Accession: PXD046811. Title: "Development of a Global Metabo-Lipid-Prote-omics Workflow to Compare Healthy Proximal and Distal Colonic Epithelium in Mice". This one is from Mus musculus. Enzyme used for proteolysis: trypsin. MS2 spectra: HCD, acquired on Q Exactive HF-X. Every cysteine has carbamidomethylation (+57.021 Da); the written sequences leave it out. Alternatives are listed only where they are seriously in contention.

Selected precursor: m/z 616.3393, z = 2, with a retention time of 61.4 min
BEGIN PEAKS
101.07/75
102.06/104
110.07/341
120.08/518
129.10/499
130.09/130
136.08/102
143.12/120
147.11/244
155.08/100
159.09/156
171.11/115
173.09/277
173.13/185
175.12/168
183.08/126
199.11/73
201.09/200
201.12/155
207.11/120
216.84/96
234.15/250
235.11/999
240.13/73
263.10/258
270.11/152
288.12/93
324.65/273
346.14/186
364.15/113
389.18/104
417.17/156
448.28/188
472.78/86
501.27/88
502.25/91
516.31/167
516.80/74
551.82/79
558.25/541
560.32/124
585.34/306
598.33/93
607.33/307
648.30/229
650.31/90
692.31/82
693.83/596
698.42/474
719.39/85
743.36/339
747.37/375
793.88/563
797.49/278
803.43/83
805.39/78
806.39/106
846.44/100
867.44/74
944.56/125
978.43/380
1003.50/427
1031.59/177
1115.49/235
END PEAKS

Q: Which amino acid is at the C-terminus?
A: K (lysine).

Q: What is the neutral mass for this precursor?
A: 1230.664 Da, found by subtracting 1.00728 from the m/z and multiplying the difference by 2.

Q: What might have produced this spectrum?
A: EASFVLHTISK
Probability correct: 99%
Close rivals: none in contention

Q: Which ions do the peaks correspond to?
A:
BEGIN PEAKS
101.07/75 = ?
102.06/104 = a1
110.07/341 = immonium H
120.08/518 = immonium F
129.10/499 = y1-H2O
130.09/130 = y1-NH3
136.08/102 = ?
143.12/120 = ?
147.11/244 = y1
155.08/100 = ?
159.09/156 = ?
171.11/115 = ?
173.09/277 = a2
173.13/185 = ?
175.12/168 = ?
183.08/126 = b2-H2O
199.11/73 = ?
201.09/200 = b2
201.12/155 = ?
207.11/120 = ?
216.84/96 = ?
234.15/250 = y2
235.11/999 = ?
240.13/73 = ?
263.10/258 = ?
270.11/152 = b3-H2O
288.12/93 = b3
324.65/273 = ?
346.14/186 = ?
364.15/113 = ?
389.18/104 = ?
417.17/156 = ?
448.28/188 = y4
472.78/86 = y8^2+
501.27/88 = ?
502.25/91 = ?
516.31/167 = ?
516.80/74 = ?
551.82/79 = y10^2+
558.25/541 = ?
560.32/124 = ?
585.34/306 = y5
598.33/93 = ?
607.33/307 = p-H2O^2+
648.30/229 = ?
650.31/90 = ?
692.31/82 = ?
693.83/596 = ?
698.42/474 = y6
719.39/85 = ?
743.36/339 = ?
747.37/375 = ?
793.88/563 = ?
797.49/278 = y7
803.43/83 = ?
805.39/78 = ?
806.39/106 = ?
846.44/100 = ?
867.44/74 = b8-H2O
944.56/125 = y8
978.43/380 = ?
1003.50/427 = ?
1031.59/177 = y9
1115.49/235 = ?
END PEAKS
Likely also present: DFTVSALHGDMDQKER, charge 3, m/z 616.96; its peaks: y1 175.12, b2 263.10, b3 364.15, y4 560.32, y6 806.39, y8 978.43, y9 1115.49